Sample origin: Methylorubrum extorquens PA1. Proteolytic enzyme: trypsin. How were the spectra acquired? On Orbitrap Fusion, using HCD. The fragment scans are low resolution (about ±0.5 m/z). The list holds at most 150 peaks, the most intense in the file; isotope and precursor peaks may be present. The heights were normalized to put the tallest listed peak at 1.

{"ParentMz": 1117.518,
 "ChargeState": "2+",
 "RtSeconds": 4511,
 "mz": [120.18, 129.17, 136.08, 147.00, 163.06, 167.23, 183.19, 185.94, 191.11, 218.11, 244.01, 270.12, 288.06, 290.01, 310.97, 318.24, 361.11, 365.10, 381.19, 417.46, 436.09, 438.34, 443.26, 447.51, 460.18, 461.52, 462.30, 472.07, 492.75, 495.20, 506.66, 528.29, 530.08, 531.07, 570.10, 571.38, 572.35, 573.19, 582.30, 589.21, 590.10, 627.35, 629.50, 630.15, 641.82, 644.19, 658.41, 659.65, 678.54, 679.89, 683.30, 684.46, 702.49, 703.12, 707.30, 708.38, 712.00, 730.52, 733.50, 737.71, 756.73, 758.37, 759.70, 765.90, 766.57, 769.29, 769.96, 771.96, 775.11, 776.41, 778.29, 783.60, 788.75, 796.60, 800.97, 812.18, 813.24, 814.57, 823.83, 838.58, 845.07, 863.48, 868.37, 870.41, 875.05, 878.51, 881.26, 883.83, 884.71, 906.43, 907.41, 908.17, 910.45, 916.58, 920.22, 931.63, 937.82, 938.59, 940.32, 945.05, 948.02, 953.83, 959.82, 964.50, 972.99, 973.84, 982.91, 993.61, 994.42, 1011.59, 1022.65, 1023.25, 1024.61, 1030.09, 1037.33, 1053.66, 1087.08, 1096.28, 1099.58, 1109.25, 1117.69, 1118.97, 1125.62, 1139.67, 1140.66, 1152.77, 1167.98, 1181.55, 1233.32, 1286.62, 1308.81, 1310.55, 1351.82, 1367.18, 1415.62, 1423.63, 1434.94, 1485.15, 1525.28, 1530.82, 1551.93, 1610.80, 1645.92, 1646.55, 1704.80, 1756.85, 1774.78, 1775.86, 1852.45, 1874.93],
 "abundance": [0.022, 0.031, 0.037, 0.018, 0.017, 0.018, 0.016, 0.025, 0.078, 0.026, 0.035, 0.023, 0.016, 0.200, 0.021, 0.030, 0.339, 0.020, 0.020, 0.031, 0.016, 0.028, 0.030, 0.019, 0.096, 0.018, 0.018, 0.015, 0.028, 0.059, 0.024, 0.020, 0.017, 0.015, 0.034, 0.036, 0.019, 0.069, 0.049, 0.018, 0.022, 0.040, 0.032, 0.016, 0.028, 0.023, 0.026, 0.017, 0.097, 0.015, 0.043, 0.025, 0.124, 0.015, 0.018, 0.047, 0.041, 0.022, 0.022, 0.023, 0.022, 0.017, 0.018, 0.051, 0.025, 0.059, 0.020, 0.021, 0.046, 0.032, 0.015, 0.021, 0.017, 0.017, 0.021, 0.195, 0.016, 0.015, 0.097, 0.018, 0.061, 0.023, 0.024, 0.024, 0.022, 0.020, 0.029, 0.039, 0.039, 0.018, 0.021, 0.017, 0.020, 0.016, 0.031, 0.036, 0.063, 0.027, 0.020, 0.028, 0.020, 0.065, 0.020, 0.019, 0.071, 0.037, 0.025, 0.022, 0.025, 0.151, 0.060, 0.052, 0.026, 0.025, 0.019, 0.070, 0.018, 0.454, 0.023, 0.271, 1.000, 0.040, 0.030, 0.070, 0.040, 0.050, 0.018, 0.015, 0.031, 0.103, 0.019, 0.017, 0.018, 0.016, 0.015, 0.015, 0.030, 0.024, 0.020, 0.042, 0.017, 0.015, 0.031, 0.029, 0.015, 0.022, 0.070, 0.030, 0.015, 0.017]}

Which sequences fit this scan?
#1 (+43.01)-FVAVEDDEFKQAETSGGYAK - 0.85

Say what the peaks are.
immonium F = 120.18; immonium Y = 136.08; y1 = 147.00; a1 = 163.06; b1 = 191.11; y2 = 218.11; b2 = 290.01; b3 = 361.11; y3 = 381.19; y4 = 438.34; b4 = 460.18; y5 = 495.20; b5-H2O = 571.38; y6 = 582.30; b5 = 589.21; y7 = 683.30; y7 13C = 684.46; y13 2+ = 708.38; b12 2+ = 712.00; y14 2+ = 765.90; y8 = 812.18; y8 13C = 813.24; y15 2+ = 823.83; y17 2+ = 937.82; y18 2+ = 972.99; y10-NH3 = 994.42; y10 = 1011.59; y19 2+ = 1022.65; y11 = 1139.67; y11 13C = 1140.66; y12 = 1286.62; y13 = 1415.62; y14 = 1530.82; y16 = 1774.78; y16 13C = 1775.86

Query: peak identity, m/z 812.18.
The ion observed at m/z 812.18 is y8. It represents the last 8 residues (ETSGGYAK), charge 1+.

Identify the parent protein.
NAD(P) transhydrogenase subunit alpha part 1 (BK022_05945, A0A1S1P313), residues 213 to 232; it is shared, with other genes numbering 1.

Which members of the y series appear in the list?
y1, y2, y3, y4, y5, y6, y7, y8, y10, y11, y12, y13, y14, y15, y16, y17, y18 and y19.